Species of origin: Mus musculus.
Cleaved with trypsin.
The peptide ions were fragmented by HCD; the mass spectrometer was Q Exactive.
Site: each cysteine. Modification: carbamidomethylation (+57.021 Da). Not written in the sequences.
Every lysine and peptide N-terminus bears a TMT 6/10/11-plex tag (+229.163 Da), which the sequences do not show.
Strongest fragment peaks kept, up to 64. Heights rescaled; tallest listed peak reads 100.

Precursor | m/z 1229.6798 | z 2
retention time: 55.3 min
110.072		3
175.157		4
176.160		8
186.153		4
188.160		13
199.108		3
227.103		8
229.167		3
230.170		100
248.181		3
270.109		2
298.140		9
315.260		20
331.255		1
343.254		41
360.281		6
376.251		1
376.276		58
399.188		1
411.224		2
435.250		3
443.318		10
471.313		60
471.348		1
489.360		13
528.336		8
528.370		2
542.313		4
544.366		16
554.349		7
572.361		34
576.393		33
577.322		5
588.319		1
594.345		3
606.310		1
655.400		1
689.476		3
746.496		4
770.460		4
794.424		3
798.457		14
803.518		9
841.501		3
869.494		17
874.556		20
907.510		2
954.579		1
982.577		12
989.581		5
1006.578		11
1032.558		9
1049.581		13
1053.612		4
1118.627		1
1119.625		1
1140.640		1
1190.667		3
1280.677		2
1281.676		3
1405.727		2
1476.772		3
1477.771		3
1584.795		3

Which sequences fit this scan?
LQTPEALASEAEDAGGISIK
Posterior probability: 99%

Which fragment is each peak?
| m/z | ion |
|---|---|
| 230.170 | cleaved tag |
| 471.313 | b2 |
| 376.276 | y1 |
| 343.254 | b1 |
| 572.361 | b3 |
| 576.393 | y3 |
| 874.556 | y7 |
| 315.260 | a1 |
| 869.494 | b6 |
| 544.366 | a3 |
| 798.457 | b5 |
| 489.360 | y2 |
| 982.577 | b7 |
| 443.318 | a2 |
| 803.518 | y6 |
| 298.140 | internal PEA |
| 227.103 | internal PE |
| 554.349 | b3-H2O |
| 989.581 | y8 |
| 746.496 | y5 |
| 770.460 | a5 |
| 1053.612 | b8 |
| 689.476 | y4 |
| 199.108 | internal TP |
| 841.501 | a6 |
| 1477.771 | y13 13C |
| 1584.795 | b13 |
| 1476.772 | y13 |
| 1405.727 | y12 |
| 411.224 | internal PEAL |
| 1140.640 | b9 |
| 399.188 | internal TPEA |
| 1119.625 | y9 13C |
| 471.348 | y2-H2O |
| 954.579 | a7 |
| 1118.627 | y9 |

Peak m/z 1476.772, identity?
The ion observed at m/z 1476.772 is y13. It represents the last 13 residues (ASEAEDAGGISIK), charge 1+.

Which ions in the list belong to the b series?
b1, b2, b3, b5, b6, b7, b8, b9 and b13.